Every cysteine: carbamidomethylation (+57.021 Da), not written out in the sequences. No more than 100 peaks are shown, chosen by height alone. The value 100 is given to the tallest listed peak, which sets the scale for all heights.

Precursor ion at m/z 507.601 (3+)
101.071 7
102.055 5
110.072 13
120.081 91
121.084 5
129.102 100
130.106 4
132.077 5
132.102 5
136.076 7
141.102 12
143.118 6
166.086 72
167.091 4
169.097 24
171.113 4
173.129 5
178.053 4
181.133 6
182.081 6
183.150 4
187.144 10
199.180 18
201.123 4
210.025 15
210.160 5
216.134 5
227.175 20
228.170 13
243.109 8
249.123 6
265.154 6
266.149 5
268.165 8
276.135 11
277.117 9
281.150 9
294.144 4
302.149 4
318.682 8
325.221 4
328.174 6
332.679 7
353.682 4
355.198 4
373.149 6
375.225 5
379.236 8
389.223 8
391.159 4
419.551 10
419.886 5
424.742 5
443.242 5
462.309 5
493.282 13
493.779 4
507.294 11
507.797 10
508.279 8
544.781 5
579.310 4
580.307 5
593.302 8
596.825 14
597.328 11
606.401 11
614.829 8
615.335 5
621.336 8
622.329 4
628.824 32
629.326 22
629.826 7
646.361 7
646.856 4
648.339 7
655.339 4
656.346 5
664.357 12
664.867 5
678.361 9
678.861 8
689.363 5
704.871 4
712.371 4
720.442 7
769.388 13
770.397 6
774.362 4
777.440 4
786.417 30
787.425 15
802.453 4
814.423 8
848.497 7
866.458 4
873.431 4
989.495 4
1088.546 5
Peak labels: 166.086: y_1 +F, 265.154: y_2 +V, 866.458: y_8, 169.097: b_2 +PA, 268.165: b_3 +V, 355.198: b_4 +S, 655.339: b_7 +KGD, 328.174: b_7++, 712.371: b_8 +G, 593.302: b_12++, 628.824: b_13++ +A, 678.361: b_14++ +V, 802.453: y_8-CH4SO, 141.102: a_2, 120.081: F immonium, 121.084: F immonium isotope, 167.091: y_1 isotope, 629.326: b_13++ isotope, 629.826: b_13++ 2nd isotope, 678.861: b_14++ isotope
Putative peptide: PAVSKGDGM(+15.99)RGLAVF
Reliability: 99%
Also possible: none close
Mods: oxidation on M9; Formula: C66H109N19O20S; Share of listed intensity explained: 33%; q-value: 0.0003; Measured neutral mass: 1519.781 Da; Residues the ladder does not order: P1-A2, K5-D7, M9-L12

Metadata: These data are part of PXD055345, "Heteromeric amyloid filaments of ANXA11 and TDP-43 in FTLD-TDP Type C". Biological source: Homo sapiens. The sample: material: prefrontal cortex, sarkosyl-insoluble filament extract; clinical group: FTLD-TDP type C; extract: sarkosyl-insoluble, chymotrypsin digest; fraction: 3. Proteins were digested with chymotrypsin. Spectra were acquired by HCD fragmentation; the instrument was Q Exactive Plus.